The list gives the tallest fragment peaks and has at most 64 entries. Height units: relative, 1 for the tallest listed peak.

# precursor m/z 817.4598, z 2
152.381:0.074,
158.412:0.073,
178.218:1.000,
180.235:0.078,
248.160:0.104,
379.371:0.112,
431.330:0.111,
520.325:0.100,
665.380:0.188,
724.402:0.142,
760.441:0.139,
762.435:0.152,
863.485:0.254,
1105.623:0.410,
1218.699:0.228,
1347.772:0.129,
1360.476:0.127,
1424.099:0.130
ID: VSTQLK(gg)TNLTSVTK 90%
Mods: a diglycine remnant of ubiquitin on K6 | Elemental formula: C69H124N20O25 | Precursor mass error: +0.2 ppm | Bonds covered: 6 of 13 | Organism: Homo sapiens | Residues the ladder does not order: V1-S2, T3-Q4, N8-V12, T13-K14
Annotation:
y2: 248.160
y7: 762.435
y8: 863.485
y9: 1105.623
y10: 1218.699
y12^2: 724.402
y11-NH3^2: 665.380

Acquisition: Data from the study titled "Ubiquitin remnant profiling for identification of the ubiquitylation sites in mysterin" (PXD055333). Material from Homo sapiens was analysed. Protease for the digest: trypsin. How were the spectra acquired? On Orbitrap Fusion Lumos, using HCD.